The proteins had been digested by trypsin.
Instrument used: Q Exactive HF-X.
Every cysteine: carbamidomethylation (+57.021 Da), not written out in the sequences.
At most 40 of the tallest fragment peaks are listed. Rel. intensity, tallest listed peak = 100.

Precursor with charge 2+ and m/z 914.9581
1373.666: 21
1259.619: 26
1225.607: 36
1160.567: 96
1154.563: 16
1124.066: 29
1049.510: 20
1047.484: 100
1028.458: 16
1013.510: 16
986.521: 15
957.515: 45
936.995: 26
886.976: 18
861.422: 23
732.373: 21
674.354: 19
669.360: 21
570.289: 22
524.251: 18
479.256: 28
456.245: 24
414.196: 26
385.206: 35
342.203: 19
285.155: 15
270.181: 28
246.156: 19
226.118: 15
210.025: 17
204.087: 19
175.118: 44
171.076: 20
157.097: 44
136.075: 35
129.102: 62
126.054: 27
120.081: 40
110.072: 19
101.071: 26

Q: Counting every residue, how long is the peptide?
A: Residues: 16.

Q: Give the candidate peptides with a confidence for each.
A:
1) [Carbamyl]-ILDANVIGEEHYSVAR (prob. 0.90)

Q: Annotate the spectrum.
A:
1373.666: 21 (y12)
1259.619: 26 (y11)
1225.607: 36 (n/a)
1160.567: 96 (y10)
1154.563: 16 (n/a)
1124.066: 29 (n/a)
1049.510: 20 (n/a)
1047.484: 100 (y9)
1028.458: 16 (n/a)
1013.510: 16 (n/a)
986.521: 15 (n/a)
957.515: 45 (n/a)
936.995: 26 (n/a)
886.976: 18 (n/a)
861.422: 23 (y7)
732.373: 21 (y6)
674.354: 19 (n/a)
669.360: 21 (b6)
570.289: 22 (b5)
524.251: 18 (y9++)
479.256: 28 (n/a)
456.245: 24 (b4)
414.196: 26 (LDAN internal)
385.206: 35 (b3)
342.203: 19 (n/a)
285.155: 15 (ANV internal)
270.181: 28 (b2)
246.156: 19 (y2)
226.118: 15 (n/a)
210.025: 17 (n/a)
204.087: 19 (n/a)
175.118: 44 (y1)
171.076: 20 (n/a)
157.097: 44 (b1)
136.075: 35 (immonium Y)
129.102: 62 (a1)
126.054: 27 (n/a)
120.081: 40 (n/a)
110.072: 19 (immonium H)
101.071: 26 (n/a)

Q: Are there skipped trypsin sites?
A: No missed cleavages.

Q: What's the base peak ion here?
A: Assignment for m/z 1047.484: y9, i.e. the last 9 residues (GEEHYSVAR), charge 1+.

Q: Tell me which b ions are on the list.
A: b1, b2, b3, b4, b5 and b6.

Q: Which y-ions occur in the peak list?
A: y1, y2, y6, y7, y9, y10, y11 and y12.